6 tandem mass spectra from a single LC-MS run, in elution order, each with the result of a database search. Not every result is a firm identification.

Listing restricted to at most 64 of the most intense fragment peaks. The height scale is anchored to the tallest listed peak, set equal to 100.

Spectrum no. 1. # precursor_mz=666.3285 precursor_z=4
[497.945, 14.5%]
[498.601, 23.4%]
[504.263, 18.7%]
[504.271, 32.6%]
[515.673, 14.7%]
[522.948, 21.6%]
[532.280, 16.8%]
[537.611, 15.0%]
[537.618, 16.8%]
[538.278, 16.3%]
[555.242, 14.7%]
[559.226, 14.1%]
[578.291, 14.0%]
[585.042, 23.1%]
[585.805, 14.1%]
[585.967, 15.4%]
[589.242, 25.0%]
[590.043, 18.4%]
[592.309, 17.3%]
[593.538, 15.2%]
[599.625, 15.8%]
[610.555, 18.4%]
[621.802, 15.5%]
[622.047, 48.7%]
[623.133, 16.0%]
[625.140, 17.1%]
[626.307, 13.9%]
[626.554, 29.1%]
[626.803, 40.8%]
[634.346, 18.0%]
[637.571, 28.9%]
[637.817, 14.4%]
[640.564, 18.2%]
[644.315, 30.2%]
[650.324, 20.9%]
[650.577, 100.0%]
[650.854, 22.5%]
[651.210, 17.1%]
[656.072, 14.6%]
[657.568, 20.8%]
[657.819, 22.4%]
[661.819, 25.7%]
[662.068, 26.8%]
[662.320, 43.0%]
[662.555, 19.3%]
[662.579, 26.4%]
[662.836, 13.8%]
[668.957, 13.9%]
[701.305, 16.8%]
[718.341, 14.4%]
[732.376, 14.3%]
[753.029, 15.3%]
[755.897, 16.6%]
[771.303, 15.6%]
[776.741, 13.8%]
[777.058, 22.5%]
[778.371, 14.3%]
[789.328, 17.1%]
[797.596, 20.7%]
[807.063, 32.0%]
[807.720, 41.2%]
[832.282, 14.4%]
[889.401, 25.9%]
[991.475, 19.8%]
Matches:
#1 DKYNAEKPKNAIHTYTQAGSHM[Oxidation]AA (0.60)
Fragment matches: 662.320 prec-NH3++++ iso1, 807.063 y22+++, 662.068 prec-NH3++++, 889.401 y9, 661.819 prec-H2O++++, 589.242 y6, 650.324 prec-CH4SO++++, 537.618 b14+++, 771.303 y8-NH3, 621.802 b11-NH3++, 585.805 b10-H2O++

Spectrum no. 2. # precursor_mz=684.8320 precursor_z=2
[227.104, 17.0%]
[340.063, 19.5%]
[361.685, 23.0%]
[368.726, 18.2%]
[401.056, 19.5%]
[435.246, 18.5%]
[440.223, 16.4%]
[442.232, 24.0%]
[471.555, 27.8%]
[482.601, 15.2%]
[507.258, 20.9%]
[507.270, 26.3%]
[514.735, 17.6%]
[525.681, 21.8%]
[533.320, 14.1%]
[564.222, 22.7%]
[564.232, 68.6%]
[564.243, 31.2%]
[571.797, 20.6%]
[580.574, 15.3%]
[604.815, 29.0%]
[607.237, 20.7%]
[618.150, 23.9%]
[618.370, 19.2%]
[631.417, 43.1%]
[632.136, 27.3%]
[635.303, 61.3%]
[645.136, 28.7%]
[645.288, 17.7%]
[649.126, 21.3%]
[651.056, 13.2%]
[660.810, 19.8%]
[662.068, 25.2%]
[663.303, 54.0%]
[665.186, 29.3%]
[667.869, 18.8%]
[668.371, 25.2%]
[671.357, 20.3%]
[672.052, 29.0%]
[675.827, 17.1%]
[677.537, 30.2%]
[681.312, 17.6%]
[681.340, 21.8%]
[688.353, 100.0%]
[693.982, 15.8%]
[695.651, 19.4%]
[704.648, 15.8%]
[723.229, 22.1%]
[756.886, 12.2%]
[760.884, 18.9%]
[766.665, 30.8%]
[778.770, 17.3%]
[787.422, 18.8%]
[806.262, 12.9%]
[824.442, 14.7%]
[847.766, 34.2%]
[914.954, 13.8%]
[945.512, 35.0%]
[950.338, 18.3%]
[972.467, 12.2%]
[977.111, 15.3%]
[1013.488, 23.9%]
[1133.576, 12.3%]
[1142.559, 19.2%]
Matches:
#1 EPEPEVPDTKLD (0.90)
Mods: none
Calculated mass: 1367.6456 Da
Precursor mass error: +2.8 ppm
From protein: Small ribosomal subunit protein uS5m (Mrps5, Q99N87)
Residues whose order the peaks leave open: E1-P2, P4-E5, P7-D12
Fragment matches: 688.353 y6, 564.232 b5-H2O, 663.303 b6-H2O, 442.232 int. PDTK, 507.258 y9++, 1142.559 y10, 787.422 y7, 681.312 b6, 675.827 prec-H2O++, 227.104 b2

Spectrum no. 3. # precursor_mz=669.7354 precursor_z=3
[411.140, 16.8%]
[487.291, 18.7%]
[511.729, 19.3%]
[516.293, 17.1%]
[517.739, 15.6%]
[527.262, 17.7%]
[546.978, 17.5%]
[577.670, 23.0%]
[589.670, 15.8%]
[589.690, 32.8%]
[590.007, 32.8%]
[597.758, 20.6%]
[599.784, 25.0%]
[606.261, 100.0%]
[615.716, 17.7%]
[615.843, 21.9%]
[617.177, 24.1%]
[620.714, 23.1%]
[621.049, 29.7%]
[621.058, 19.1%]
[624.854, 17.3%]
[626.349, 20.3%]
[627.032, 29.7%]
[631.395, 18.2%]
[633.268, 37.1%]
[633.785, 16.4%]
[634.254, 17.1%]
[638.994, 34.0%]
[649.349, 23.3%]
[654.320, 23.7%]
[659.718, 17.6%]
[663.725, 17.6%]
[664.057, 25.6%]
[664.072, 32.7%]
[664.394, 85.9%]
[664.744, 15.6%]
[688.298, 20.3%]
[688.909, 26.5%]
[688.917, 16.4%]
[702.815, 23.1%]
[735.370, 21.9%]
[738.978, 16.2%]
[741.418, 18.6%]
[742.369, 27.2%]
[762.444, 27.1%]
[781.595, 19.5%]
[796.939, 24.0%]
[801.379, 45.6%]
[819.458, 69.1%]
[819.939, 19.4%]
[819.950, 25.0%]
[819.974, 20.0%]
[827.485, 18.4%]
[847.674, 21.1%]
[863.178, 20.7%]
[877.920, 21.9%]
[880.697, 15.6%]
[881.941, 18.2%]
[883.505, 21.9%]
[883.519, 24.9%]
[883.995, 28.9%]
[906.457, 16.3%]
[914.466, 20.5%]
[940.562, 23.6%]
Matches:
#1 KLKNFKTAATFARRLLE (0.90)
Mods: none
Calculated mass: 2006.1789 Da
Precursor mass error: +2.7 ppm
From protein: Coatomer subunit alpha (Copa, Q8CIE6)
Residues whose order the peaks leave open: T7-E17
Fragment matches: 819.458 y14++, 627.032 y16+++, 762.444 y13++, 688.909 y12++, 664.057 prec-NH3+++, 615.843 y11-H2O++, 883.505 y15++, 631.395 b5, 663.725 prec-H2O+++, 624.854 y11++

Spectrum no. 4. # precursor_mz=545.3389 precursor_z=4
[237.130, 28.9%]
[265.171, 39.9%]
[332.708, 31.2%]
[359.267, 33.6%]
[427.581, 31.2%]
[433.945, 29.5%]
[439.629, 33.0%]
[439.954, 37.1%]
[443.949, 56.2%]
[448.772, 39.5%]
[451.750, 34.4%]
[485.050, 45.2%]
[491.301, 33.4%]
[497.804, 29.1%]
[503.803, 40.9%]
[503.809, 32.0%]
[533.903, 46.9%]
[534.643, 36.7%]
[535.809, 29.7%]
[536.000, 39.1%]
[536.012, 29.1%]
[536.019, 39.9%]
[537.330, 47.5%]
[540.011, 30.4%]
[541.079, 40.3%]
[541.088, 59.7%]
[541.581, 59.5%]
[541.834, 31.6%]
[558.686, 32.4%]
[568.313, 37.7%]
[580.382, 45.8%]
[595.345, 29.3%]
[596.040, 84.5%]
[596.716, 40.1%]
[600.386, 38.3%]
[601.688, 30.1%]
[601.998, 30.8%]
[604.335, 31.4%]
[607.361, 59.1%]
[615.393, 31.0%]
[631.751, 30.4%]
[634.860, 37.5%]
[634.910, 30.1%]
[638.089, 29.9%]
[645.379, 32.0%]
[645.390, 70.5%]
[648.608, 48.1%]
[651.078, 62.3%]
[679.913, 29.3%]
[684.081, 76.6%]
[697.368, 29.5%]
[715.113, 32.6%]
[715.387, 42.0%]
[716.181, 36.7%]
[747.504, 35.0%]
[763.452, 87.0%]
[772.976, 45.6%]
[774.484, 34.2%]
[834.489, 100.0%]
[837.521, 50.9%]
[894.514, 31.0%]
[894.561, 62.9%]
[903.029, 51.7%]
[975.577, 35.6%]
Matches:
#1 KTYLKLNNKKLAAFWLVK (0.90)
Mods: none
Calculated mass: 2177.3089 Da
Precursor mass error: +8.1 ppm
From protein: Regulator of microtubule dynamics protein 1 (Rmdn1, Q9DCV4)
Residues whose order the peaks leave open: T2-Y3, L4-K5, L6-N8, K9-L11, A13-W15, L16-K18
Fragment matches: 834.489 y7, 763.452 y6, 596.040 y15+++, 684.081 y17+++, 607.361 b15+++, 772.976 y13++, 541.079 prec-NH3++++, 975.577 b8, 359.267 y3

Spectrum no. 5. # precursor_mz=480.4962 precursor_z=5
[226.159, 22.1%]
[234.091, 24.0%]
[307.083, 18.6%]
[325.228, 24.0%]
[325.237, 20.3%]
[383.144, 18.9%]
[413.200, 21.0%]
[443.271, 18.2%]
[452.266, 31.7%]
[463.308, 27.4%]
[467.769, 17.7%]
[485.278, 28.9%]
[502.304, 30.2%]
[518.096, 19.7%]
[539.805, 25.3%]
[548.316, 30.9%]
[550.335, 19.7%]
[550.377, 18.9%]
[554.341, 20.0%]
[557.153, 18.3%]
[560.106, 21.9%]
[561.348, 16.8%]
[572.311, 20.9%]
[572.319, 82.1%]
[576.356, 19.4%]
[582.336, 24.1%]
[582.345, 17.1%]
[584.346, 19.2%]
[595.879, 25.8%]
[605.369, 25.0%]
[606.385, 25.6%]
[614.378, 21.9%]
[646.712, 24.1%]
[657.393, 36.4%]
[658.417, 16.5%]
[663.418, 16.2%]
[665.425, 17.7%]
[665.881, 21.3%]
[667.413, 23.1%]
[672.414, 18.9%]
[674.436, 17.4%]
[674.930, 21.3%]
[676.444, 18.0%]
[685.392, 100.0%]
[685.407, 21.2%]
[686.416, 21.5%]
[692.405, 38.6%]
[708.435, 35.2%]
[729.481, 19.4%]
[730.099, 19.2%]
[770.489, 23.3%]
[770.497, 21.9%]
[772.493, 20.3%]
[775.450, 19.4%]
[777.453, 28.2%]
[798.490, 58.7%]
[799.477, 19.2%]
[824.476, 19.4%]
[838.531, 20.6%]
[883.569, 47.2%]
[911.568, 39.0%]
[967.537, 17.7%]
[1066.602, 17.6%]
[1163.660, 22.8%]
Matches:
#1 VIVTRSGAILPKPVKM[Oxidation]SFGLLR (0.90)
Mods: oxidation on M16
Calculated mass: 2397.4294 Da
Precursor mass error: +6.3 ppm
From protein: Essential MCU regulator, mitochondrial (Smdt1, Q9DB10)
Residues whose order the peaks leave open: V1-P11, K15-M16, F18-R22
Fragment matches: 692.405 y6, 605.369 y5, 582.336 y10++, 1163.660 y10, 554.341 b11++, 550.335 y10-CH4SO++, 799.477 y14-NH3++, 967.537 y8, 1066.602 y9, 658.417 b13-NH3++

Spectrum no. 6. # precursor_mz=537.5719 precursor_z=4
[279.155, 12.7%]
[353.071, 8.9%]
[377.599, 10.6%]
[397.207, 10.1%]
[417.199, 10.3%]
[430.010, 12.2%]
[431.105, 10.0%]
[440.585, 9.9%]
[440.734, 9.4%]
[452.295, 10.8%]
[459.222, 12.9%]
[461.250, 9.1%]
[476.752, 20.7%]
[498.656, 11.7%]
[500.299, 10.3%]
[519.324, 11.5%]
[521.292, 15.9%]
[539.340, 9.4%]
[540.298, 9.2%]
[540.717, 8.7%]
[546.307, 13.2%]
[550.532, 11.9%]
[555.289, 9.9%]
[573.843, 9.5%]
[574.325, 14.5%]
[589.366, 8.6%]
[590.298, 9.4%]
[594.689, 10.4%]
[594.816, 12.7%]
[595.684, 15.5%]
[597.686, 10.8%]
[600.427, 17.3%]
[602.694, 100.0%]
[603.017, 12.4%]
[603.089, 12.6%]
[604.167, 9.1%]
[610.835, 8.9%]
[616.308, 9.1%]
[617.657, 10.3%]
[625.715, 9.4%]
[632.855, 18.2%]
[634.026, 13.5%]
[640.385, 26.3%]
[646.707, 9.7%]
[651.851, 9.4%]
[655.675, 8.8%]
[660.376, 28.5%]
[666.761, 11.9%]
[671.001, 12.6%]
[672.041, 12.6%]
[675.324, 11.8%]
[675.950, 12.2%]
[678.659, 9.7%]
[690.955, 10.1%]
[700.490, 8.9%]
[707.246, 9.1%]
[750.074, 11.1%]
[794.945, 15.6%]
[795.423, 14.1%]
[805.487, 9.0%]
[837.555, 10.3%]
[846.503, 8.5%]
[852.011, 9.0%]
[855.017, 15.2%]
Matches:
#1 DIIPTDTIKNTVHVLAKLR (0.90)
Mods: none
Calculated mass: 2146.2474 Da
Precursor mass error: +5.2 ppm
From protein: Uricase (Uox, P25688)
Residues whose order the peaks leave open: D1-I2, D6-V14, L15-R19
Fragment matches: 602.694 y16+++, 640.385 y17+++, 600.427 y5, 855.017 y15++, 540.298 b5, 846.503 y15-NH3++

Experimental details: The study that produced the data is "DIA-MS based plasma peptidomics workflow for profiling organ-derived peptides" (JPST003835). The biological source of the sample is Mus musculus. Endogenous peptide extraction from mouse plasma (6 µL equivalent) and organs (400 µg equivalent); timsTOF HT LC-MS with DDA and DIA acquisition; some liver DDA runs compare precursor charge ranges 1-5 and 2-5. Sample details: material: liver; extract: endogenous peptide extract. Protease: none. Tandem mass spectra were obtained on timsTOF HT.